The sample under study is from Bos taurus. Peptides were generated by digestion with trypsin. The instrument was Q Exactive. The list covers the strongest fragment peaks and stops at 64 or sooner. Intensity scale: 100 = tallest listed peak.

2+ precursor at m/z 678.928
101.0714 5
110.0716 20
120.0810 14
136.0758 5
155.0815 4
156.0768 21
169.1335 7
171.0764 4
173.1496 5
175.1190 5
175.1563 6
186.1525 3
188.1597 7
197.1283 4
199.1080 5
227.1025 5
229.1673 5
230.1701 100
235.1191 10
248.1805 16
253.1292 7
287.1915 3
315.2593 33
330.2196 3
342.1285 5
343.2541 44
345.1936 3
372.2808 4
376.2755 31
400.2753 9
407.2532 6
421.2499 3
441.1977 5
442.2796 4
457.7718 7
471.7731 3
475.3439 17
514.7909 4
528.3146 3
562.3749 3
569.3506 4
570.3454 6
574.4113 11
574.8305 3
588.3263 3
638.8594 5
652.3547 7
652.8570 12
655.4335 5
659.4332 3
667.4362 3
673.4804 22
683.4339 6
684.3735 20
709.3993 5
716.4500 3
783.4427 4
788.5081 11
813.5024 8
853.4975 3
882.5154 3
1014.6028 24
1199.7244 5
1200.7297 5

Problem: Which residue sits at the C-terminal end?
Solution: K = lysine.

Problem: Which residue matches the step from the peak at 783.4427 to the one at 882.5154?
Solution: Gap: 99.0727 | Match: valine (V) | Residue mass: 99.0684

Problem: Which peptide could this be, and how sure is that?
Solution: [TMT6plex]-LPEN[Deamidated]VVVK[TMT6plex]
How sure: confident

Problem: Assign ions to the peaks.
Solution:
230.17	cleaved tag
315.26	a1
342.13	internal PEN[Deamidated]
343.25	b1
376.28	y1
441.20	internal PEN[Deamidated]V
475.34	y2
569.35	b3
574.41	y3
673.48	y4
684.37	b4
783.44	b5
788.51	y5
882.52	b6
1014.60	y7